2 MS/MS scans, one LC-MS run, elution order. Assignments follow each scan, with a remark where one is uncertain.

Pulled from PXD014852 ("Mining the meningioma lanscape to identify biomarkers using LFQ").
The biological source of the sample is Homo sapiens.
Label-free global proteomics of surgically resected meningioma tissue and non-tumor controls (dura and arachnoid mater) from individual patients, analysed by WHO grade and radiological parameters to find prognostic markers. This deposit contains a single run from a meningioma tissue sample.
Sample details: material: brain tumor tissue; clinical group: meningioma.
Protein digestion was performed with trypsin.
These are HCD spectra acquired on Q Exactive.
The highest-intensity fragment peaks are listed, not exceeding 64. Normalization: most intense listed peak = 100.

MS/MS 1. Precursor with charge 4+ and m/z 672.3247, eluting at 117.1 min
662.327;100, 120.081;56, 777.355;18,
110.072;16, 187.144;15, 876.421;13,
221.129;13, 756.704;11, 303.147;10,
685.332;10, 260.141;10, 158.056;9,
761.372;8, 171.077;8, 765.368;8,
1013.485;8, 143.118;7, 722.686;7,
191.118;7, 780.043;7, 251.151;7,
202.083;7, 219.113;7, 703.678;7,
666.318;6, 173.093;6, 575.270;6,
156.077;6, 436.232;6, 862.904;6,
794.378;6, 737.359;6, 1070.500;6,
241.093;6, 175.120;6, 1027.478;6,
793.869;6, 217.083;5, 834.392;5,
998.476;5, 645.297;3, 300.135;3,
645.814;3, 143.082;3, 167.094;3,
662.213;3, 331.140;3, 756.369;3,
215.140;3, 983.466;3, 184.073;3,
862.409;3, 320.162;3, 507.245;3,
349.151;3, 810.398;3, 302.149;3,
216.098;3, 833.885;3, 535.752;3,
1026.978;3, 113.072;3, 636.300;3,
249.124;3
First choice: (cam)-GTFSQLSELHC(cam)DKLHVDPENFR
Match confidence: low
Next best: GTFSQLSELH(cam)C(cam)DKLHVDPENFR (very low); GTFSQLSELHC(cam)DKLH(cam)VDPENFR (very low)
Peak identities (best match):
* 175.12 = y1
* 436.23 = y3
* 662.33 = y5
* 777.36 = y6
* 876.42 = y7
* 1013.49 = y8
* 507.25 = y8++
* 765.37 = y12++
* 833.89 = y13++
* 998.48 = y16++
* 703.68 = y17+++
* 216.10 = b2
* 645.30 = y5-NH3
* 217.08 = SE internal
* 221.13 = TF-CO internal
* 249.12 = TF internal
* 251.15 = LH internal
* 110.07 = immonium H
* 120.08 = immonium F
* 834.39 = y13++ isotope

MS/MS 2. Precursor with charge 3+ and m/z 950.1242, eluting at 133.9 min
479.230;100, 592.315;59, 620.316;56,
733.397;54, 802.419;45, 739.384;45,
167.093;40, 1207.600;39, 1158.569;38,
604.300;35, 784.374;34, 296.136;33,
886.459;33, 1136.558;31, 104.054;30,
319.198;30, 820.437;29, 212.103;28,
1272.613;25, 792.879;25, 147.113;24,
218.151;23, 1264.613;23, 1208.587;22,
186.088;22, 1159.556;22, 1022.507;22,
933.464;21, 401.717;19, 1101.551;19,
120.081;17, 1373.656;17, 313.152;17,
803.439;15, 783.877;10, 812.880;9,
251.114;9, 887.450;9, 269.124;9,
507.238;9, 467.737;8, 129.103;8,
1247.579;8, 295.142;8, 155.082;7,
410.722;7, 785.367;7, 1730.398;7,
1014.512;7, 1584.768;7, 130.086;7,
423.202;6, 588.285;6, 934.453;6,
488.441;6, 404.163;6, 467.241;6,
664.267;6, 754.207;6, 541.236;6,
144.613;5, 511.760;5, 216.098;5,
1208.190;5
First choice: H(cam)TGPGILSMANAGPNTNGSQFFIC(cam)TAK
Match confidence: low
Next best: (cam)-HTGPGILSMANAGPNTNGSQFFIC(cam)TAK (very low)
Peak identities (best match):
* 147.11 = y1
* 218.15 = y2
* 319.20 = y3
* 479.23 = y4
* 592.32 = y5
* 739.38 = y6
* 886.46 = y7
* 1014.51 = y8
* 1101.55 = y9
* 1158.57 = y10
* 1272.61 = y11
* 1373.66 = y12
* 1584.77 = y14
* 792.88 = y14++
* 296.14 = b2
* 507.24 = b5
* 620.32 = b6
* 733.40 = b7
* 820.44 = b8
* 410.72 = b8++
* 1022.51 = b10
* 511.76 = b10++
* 1136.56 = b11
* 1207.60 = b12
* 604.30 = b12++
* 1264.61 = b13
* 129.10 = y1-H2O
* 130.09 = y1-NH3
* 783.88 = y14-H2O++
* 784.37 = y14-NH3++
* 812.88 = y15-NH3++
* 802.42 = b8-H2O
* 401.72 = b8-H2O++
* 933.46 = b9-H2O
* 467.24 = b9-H2O++
* 1247.58 = b13-NH3
* 167.09 = a1
* 155.08 = GP internal
* 186.09 = AN internal
* 212.10 = PN internal
* 216.10 = NT internal
* 269.12 = GPN internal
* 295.14 = PNT-H2O internal
* 313.15 = PNT internal
* 404.16 = SMAN internal
* 423.20 = QFF internal
* 104.05 = immonium M
* 120.08 = immonium F